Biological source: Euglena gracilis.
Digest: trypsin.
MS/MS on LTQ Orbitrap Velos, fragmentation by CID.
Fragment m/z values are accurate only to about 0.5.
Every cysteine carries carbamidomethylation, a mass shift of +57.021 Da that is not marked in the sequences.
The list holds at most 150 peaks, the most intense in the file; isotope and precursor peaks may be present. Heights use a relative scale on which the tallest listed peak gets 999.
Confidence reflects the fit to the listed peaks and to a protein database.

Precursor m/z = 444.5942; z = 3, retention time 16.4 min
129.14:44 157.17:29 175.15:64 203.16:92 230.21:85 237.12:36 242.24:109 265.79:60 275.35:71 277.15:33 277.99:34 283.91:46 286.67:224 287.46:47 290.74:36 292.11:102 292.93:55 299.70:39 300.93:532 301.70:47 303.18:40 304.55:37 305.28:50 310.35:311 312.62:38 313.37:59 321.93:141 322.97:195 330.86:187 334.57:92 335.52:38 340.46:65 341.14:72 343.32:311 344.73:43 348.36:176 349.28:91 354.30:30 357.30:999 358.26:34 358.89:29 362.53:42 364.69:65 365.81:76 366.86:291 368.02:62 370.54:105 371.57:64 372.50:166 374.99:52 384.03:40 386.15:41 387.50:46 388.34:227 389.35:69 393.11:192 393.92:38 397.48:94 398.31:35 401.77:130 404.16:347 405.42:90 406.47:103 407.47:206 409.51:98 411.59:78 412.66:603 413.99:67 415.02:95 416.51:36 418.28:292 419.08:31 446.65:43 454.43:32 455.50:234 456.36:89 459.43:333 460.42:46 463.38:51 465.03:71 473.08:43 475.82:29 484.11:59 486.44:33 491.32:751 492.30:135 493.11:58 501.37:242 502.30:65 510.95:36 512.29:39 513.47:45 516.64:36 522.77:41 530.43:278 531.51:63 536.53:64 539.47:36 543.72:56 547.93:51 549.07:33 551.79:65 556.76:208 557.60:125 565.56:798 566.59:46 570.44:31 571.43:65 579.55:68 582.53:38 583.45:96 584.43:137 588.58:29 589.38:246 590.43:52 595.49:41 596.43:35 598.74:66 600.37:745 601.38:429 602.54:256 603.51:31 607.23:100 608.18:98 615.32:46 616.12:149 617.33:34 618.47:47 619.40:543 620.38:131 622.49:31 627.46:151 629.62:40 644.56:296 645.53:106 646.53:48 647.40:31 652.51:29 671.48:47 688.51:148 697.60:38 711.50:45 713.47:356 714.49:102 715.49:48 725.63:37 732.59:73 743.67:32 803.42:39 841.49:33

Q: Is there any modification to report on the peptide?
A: No reportable modification.

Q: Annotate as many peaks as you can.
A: 203.16 (b2+), 275.35 (y2+), 322.97 (y6++), 372.50 (y7++), 388.34 (y3+), 389.35 (y3+ 13C), 401.77 (b7++), 459.43 (y4+), 501.37 (y9++), 530.43 (y5+), 531.51 (y5+ 13C), 565.56 (y10++), 584.43 (b11-H2O++), 589.38 (b5+), 590.43 (b5+ 13C), 616.12 (y11++), 627.46 (y6-NH3+), 644.56 (y6+), 645.53 (y6+ 13C), 688.51 (b6+)

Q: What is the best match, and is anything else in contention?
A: TTKEEVNAALKK
Estimated confidence: 0.90

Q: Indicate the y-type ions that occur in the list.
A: y2, y3, y4, y5, y6, y7, y9, y10 and y11.

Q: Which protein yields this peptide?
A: Glyceraldehyde-3-phosphate dehydrogenase (A0A0S3IUP6), residues 378 to 389; number of other genes with the same peptide: 1.

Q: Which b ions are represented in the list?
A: b2, b5, b6 and b7.

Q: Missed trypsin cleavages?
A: The sequence shows 2: after K3 and K11.